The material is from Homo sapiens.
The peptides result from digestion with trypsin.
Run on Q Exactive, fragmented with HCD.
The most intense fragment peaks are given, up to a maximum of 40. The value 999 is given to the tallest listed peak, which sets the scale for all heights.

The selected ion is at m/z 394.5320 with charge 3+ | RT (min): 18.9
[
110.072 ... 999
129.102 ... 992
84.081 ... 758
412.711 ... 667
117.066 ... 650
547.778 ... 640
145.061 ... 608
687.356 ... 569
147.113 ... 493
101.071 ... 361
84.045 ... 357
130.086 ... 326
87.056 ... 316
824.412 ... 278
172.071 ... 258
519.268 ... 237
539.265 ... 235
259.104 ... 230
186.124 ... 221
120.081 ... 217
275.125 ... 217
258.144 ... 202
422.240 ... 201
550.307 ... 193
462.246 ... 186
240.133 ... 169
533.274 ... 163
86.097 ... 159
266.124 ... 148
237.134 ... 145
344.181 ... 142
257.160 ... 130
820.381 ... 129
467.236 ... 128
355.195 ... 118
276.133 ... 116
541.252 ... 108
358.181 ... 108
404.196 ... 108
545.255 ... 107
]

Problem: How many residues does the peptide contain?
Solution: It has 10 residues.

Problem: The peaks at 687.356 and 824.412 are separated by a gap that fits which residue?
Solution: Observed difference: 137.056. Matching residue: histidine (H). Residue mass: 137.059.

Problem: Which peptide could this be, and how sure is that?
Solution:
#1 SGNVHHQFQK (0.99)

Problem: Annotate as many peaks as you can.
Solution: y1+ = 147.113, y3+ = 422.240, y5+ = 687.356, y5++ = 344.181, y6+ = 824.412, y6++ = 412.711, y7++ = 462.246, y8++ = 519.268, y9++ = 547.778, b2+ = 145.061, b3+ = 259.104, y1-H2O+ = 129.102, y1-NH3+ = 130.086, y2-H2O+ = 257.160, y2-NH3+ = 258.144, y4-NH3+ = 533.274, y6-NH3++ = 404.196, y9-NH3++ = 539.265, a2+ = 117.066, internal GN = 172.071, internal VH = 237.134, internal HQ = 266.124, internal HH = 275.125, internal QF = 276.133, internal HQFQ = 541.252, imm(Q-NH3) = 84.045, imm(K-NH3) = 84.081, imm(N) = 87.056, imm(Q) = 101.071, imm(H) = 110.072, imm(F) = 120.081

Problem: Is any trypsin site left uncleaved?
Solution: The peptide contains none.

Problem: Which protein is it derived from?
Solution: Serpin B3 (SERPINB3, P29508), residues 78 to 87; number of other genes with the same peptide: 1.

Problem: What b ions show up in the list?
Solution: b2 and b3.

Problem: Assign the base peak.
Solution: m/z 110.072 is labelled imm(H), which refers to the immonium ion of histidine.